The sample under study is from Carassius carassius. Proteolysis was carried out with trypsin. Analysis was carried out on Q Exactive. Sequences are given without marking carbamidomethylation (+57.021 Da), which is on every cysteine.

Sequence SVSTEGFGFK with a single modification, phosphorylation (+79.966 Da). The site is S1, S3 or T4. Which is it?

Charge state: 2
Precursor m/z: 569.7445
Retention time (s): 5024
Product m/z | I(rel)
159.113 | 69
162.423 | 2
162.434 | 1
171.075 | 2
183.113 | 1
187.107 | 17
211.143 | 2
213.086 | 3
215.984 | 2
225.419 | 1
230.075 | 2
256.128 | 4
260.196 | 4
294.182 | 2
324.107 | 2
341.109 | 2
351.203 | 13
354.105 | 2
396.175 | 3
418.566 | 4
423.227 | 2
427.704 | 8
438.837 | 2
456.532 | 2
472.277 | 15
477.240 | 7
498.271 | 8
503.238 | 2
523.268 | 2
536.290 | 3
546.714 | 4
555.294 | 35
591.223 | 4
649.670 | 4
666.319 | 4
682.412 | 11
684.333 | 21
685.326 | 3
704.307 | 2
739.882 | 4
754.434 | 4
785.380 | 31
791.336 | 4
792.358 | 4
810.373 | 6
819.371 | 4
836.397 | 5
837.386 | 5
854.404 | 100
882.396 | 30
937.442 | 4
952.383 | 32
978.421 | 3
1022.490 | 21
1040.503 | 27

The signal assigned to b3+ at 354.105 and y7+ at 785.380 is compatible with S3 and not with T4. Agreement with b2+ at 187.107 and y8+ at 952.383 is found for S3 but not for S1. The modified residue is S3: SVS(+79.97)TEGFGFK.

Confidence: 99%
What each peak is: 294.182 = y2+, 351.203 = y3+, 498.271 = y4+, 555.294 = y5+, 684.333 = y6+, 785.380 = y7+, 952.383 = y8+, 187.107 = b2+, 354.105 = b3+, 666.319 = y6-H2O+, 854.404 = y8-H3PO4+, 427.704 = y8-H3PO4++, 477.240 = y9-H3PO4++, 256.128 = b3-H3PO4+, 159.113 = a2+